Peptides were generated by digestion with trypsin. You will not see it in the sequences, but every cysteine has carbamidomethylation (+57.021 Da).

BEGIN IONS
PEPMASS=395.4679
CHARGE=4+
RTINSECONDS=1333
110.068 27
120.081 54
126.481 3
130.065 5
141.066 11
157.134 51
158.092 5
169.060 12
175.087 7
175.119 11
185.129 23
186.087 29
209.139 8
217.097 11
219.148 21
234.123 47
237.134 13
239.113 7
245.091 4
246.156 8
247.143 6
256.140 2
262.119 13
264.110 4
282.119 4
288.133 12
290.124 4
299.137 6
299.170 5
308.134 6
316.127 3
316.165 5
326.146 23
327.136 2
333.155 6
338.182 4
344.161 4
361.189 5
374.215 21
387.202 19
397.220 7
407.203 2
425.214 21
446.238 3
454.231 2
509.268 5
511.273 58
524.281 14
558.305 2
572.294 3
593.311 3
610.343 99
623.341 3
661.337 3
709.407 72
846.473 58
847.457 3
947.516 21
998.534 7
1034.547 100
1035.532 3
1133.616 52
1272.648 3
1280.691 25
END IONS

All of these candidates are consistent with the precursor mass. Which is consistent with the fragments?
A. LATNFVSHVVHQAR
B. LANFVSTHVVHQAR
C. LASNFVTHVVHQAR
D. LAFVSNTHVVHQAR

Final answer: B, LANFVSTHVVHQAR. Count the b and y ions that match: 9 for A, 15 for B, 10 for C and 10 for D.

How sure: 99%
Peak annotations: 175.119 is y1, 246.156 is y2, 374.215 is y3, 511.273 is y4, 256.140 is y4 2+, 610.343 is y5, 709.407 is y6, 846.473 is y7, 947.516 is y8, 1034.547 is y9, 1133.616 is y10, 1280.691 is y11, 185.129 is b2, 299.170 is b3, 446.238 is b4, 158.092 is y1-NH3, 593.311 is y5-NH3, 509.268 is y9-NH3 2+, 558.305 is y10-H2O 2+, 157.134 is a2, 186.087 is AN internal, 209.139 is HV-CO internal, 219.148 is FV-CO internal, 234.123 is NF-CO internal, 237.134 is HV internal, 239.113 is TH internal, 247.143 is FV internal, 262.119 is NF internal, 308.134 is STH-H2O internal, 326.146 is STH internal, 333.155 is ANF internal, 338.182 is THV internal, 361.189 is NFV internal, 425.214 is VSTH internal, 120.081 is imm F